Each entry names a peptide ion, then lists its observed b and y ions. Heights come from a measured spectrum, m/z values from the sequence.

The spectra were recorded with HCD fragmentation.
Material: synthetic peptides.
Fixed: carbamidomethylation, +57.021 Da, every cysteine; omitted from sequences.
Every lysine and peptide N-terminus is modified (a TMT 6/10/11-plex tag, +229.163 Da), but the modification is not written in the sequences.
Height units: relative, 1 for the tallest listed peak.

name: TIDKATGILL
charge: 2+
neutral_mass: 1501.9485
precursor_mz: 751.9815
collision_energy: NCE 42
mz_values: [132.102,245.186,331.218,444.302,494.316,544.839,559.329,573.350,587.376,629.892,686.434,944.634,1059.661,1088.672,1145.693,1172.745]
intensity_values: [0.010,0.060,0.300,0.120,0.150,0.280,0.680,1.000,0.070,0.310,0.090,0.100,0.040,0.020,0.040,0.020]
ion: ["y1","y2","b1","b2","b5++","b6++","b3","b7++","y6","b8++","b9++","y7","y8","b6","b7","y9"]

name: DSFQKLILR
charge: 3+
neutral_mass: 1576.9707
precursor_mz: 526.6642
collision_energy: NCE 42
mz_values: [175.119,288.203,345.197,401.287,432.229,436.318,500.347,514.371,532.811,573.882,579.298,589.353,617.398,645.895,702.437,707.356]
intensity_values: [0.870,0.100,0.240,0.060,0.170,0.020,0.050,0.070,1.000,0.060,0.170,0.830,0.420,0.320,0.230,0.110]
ion: ["y1","y2","b1","y3","b2","y5++","y6++","y4","b5++","y7++","b3","b6++","y8++","b7++","b8++","b4"]

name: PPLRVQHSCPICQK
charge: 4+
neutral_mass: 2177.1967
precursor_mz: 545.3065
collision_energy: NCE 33
mz_values: [332.686,353.220,376.276,382.231,435.575,437.755,460.798,467.926,504.334,505.620,529.327,572.843,652.858,664.365,701.385,757.927,777.449,874.502]
intensity_values: [0.110,0.030,0.400,0.050,0.450,0.130,0.080,0.080,0.480,0.050,0.150,0.180,1.000,0.990,0.060,0.210,0.040,0.040]
ion: ["y3++","b7+++","y1","b8+++","b9+++","y5++","b6++","b10+++","y2","b11+++","b7++","b8++","b9++","y3","b10++","b11++","y4","y5"]

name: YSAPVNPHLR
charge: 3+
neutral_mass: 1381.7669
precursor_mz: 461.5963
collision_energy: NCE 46
mz_values: [175.119,213.135,261.661,288.203,393.234,425.262,452.262,480.266,522.315,551.303,636.358,648.355,735.426,747.424]
intensity_values: [0.400,0.100,0.040,0.220,0.360,0.170,0.220,1.000,0.340,0.980,0.090,0.040,0.020,0.030]
ion: ["y1","y3++","y4++","y2","b1","y3","y8++","b2","y4","b3","y5","b4","y6","b5"]

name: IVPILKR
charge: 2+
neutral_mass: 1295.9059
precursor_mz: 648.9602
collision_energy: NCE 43
mz_values: [175.119,343.254,428.303,442.323,477.837,532.377,539.375,645.461,652.460,758.545,765.544,855.598,954.666]
intensity_values: [0.430,1.000,0.040,0.450,0.010,0.050,0.050,0.040,0.090,0.020,0.040,0.310,0.130]
ion: ["y1","b1","y5++","b2","y6++","y2","b3","y3","b4","y4","b5","y5","y6"]

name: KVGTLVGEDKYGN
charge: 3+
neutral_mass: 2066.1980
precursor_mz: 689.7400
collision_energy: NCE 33
mz_values: [133.061,190.082,294.218,343.752,353.146,372.263,422.786,479.328,528.863,555.785,557.373,587.428,621.895,679.408,710.403,825.430,844.566,954.473,1011.494,1056.718,1110.563,1223.647]
intensity_values: [0.089,0.044,0.111,0.089,0.044,0.156,0.556,1.000,0.755,0.044,0.200,0.089,0.244,0.578,0.311,0.156,0.067,0.067,0.422,0.067,0.133,0.067]
ion: ["y1","y2","b1++","b2++","y3","b3++","b4++","b5++","b6++","y8++","b7++","b1","b8++","b9++","y4","y5","b4","y6","y7","b6","y8","y9"]

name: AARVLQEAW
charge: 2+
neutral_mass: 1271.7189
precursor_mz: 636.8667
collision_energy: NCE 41
mz_values: [205.097,276.134,301.207,314.211,370.753,372.244,434.782,499.303,528.346,534.822,627.414,740.498,868.557,901.489,972.526,997.599,1068.636]
intensity_values: [0.849,0.283,0.283,0.094,0.208,0.226,0.528,1.000,0.132,0.170,0.057,0.170,0.113,0.038,0.094,0.189,0.038]
ion: ["y1","y2","b1","b4++","b5++","b2","b6++","b7++","b3","b8++","b4","b5","b6","y7","y8","b7","b8"]

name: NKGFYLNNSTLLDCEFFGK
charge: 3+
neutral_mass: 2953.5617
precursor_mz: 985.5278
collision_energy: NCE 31
mz_values: [376.276,433.297,534.816,580.366,591.358,648.379,705.401,727.434,748.917,799.441,855.983,856.477,912.525,970.038,1016.507,1050.053,1114.575,1131.534,1181.708,1188.109,1244.618,1261.643,1295.751,1357.702]
intensity_values: [0.860,0.590,0.220,0.630,0.320,0.330,0.480,0.600,0.550,1.000,0.710,0.970,0.530,0.550,0.510,0.170,0.290,0.910,0.150,0.180,0.790,0.230,0.180,0.190]
ion: ["y1","y2","b5++","y3","b6++","b7++","b8++","y4","b9++","b10++","b11++","y5","b12++","b13++","y6","b14++","b15++","y7","b6","b16++","y8","b17++","b7","y9"]

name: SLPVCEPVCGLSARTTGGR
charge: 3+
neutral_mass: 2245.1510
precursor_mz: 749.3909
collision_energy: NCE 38
mz_values: [175.119,232.140,289.162,317.202,390.210,403.217,430.286,488.270,491.257,527.339,568.285,626.407,666.346,718.395,730.867,786.438,805.427,810.883,860.417,878.458,908.943,915.481,965.485,1036.527,1111.602,1135.564,1271.633,1331.685]
intensity_values: [0.320,0.040,0.060,0.770,0.080,0.070,0.940,0.090,0.130,0.060,0.090,0.530,0.990,0.040,0.120,0.220,0.050,0.180,0.130,0.040,1.000,0.630,0.160,0.120,0.060,0.060,0.050,0.050]
ion: ["y1","y2","y3","b1","y4","y8++","b2","y10++","y5","b3","y11++","b4","y13++","y7","y14++","b5","y8","y15++","y16++","b14++","y17++","b6","y18++","b18++","b8","y11","b9","y13"]

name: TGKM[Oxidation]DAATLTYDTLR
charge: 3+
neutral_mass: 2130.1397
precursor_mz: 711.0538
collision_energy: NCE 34
mz_values: [175.119,288.203,331.218,373.252,388.239,389.251,446.770,504.278,539.802,575.321,625.844,667.341,682.386,732.910,768.389,871.955,872.461,881.473,900.972,922.479,979.021,982.520,1053.557,1124.595,1239.622]
intensity_values: [0.567,0.041,0.135,0.095,0.027,1.000,0.041,0.743,0.122,0.149,0.176,0.095,0.162,0.149,0.162,0.230,0.189,0.162,0.054,0.068,0.068,0.108,0.081,0.365,0.041]
ion: ["y1","y2","b1","b3++","b2","y3","b4++","y4","b6++","b7++","b8++","y5","b9++","b10++","y6","b12++","y13++","y7","y14++","b13++","b14++","y8","y9","y10","y11"]

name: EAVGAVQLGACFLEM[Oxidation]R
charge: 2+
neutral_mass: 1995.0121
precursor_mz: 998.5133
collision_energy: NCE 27
mz_values: [175.119,322.154,359.213,430.250,451.197,529.318,564.281,586.340,657.377,711.349,756.445,871.380,884.504,942.417,1054.609,1112.523,1125.646,1240.581,1285.677,1339.650,1410.687,1432.746,1467.708,1545.830,1566.777,1674.872]
intensity_values: [0.250,0.430,0.640,0.670,0.100,1.000,0.040,0.270,0.500,0.040,0.550,0.060,0.340,0.040,0.070,0.110,0.070,0.120,0.040,0.040,0.030,0.030,0.090,0.030,0.020,0.020]
ion: ["y1","y2","b1","b2","y3","b3","y4","b4","b5","y5","b6","y6","b7","y7","b9","y9","b10","y10","b11","y11","y12","b12","y13","b13","y14","b14"]